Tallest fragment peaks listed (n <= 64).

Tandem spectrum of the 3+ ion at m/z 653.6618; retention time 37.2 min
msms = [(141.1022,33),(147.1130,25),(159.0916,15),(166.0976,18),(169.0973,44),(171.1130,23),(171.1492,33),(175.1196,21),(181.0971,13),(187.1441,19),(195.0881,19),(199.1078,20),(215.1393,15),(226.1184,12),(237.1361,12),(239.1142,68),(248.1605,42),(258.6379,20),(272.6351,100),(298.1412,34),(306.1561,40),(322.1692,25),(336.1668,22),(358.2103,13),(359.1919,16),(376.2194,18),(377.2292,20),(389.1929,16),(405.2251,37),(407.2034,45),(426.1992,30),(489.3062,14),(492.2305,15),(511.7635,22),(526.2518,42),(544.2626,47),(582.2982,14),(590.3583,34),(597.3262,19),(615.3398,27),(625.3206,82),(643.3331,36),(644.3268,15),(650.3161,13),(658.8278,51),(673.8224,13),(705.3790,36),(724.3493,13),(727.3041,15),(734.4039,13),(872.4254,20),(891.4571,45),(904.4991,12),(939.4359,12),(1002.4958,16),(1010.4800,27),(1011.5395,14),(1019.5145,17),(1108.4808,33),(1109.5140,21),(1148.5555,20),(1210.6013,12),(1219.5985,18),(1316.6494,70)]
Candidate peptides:
1. HTPAHVPAEQWDTLQTK: very strong, 99%
Modified residues: none
Monoisotopic mass: 1957.9646 Da
Backbone bonds with an ion: 14 of 16
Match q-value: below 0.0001
Protein match: Decarboxylase, group II (MXAN_6783, Q1CXH3)
Protein positions: 413-429
Organism: Myxococcus xanthus
Precursor neutral mass: 1957.964 Da
Order not fixed by the main ion series: H1-T2, D12-T13
Fragment annotation: int. PA-CO 141.1022, y1 147.1130, imm W 159.0916, int. PA 169.0973, int. TP-CO 171.1130, int. TP-H2O 181.0971, int. TL-CO 187.1441, int. TP 199.1078, int. TL 215.1393, int. HV 237.1361, b2 239.1142, y2 248.1605, b5^2 272.6351, int. PAE 298.1412, int. PAH 306.1561, b6^2 322.1692, b3 336.1668, y3-H2O 358.2103, y3-NH3 359.1919, y3 376.2194, b4-H2O 389.1929, int. PAHV 405.2251, b4 407.2034, int. PAEQ 426.1992, y4 489.3062, b5-H2O 526.2518, b5 544.2626, a6 615.3398, b6-H2O 625.3206, b6 643.3331, y11-NH3^2 650.3161, y11^2 658.8278, y6 705.3790, int. PAEQWD 727.3041, y7 891.4571, y8-NH3 1002.4958, y8 1019.5145, y9 1148.5555, y10 1219.5985, y11 1316.6494

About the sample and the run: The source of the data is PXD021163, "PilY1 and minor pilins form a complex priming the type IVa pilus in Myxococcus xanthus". organism=Myxococcus xanthus DK 1622. The sample: strain: DK1622 derivative. Peptides were produced with trypsin as the protease. Spectra from Q Exactive.